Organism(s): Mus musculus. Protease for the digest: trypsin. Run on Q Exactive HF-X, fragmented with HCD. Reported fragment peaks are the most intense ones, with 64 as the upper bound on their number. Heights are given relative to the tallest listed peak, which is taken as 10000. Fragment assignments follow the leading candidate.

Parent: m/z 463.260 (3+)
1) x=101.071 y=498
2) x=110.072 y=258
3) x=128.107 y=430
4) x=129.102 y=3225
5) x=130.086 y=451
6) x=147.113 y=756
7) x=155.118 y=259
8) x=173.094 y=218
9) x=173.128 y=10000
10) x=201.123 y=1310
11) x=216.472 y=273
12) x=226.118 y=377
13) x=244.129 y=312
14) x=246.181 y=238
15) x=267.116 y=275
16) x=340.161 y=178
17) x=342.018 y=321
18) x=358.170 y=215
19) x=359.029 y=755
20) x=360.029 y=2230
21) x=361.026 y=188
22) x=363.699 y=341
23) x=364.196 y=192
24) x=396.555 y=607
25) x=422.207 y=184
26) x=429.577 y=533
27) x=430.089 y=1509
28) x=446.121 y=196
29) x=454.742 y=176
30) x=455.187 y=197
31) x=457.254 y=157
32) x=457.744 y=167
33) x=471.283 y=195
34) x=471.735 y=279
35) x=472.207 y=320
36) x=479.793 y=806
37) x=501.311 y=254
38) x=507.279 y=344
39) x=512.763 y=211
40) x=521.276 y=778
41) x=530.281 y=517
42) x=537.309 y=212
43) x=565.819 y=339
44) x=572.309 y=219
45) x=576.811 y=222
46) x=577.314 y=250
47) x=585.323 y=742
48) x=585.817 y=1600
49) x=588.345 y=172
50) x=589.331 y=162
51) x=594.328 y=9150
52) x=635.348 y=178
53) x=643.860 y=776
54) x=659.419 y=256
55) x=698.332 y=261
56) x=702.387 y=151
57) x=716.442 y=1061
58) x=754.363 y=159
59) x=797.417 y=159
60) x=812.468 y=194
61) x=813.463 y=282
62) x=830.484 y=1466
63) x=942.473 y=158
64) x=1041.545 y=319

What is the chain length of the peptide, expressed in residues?
Residues: 14.

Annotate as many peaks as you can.
m/z 147.113: y1
m/z 246.181: y2
m/z 173.128: y3++
m/z 659.419: y6
m/z 716.442: y7
m/z 830.484: y8
m/z 479.793: y9++
m/z 537.309: y10++
m/z 565.819: y11++
m/z 594.328: y12++
m/z 396.555: y12+++
m/z 643.860: y13++
m/z 429.577: y13+++
m/z 201.123: b2
m/z 129.102: y1-H2O
m/z 130.086: y1-NH3
m/z 812.468: y8-H2O
m/z 813.463: y8-NH3
m/z 471.283: y9-NH3++
m/z 585.323: y12-H2O++
m/z 585.817: y12-NH3++
m/z 635.348: y13-NH3++
m/z 457.254: p-H2O+++
m/z 244.129: int(DK)
m/z 358.170: int(DKN)

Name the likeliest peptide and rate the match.
TVGGDKNGGTRVVK
Chance of being right: 0.99
Not ruled out: none close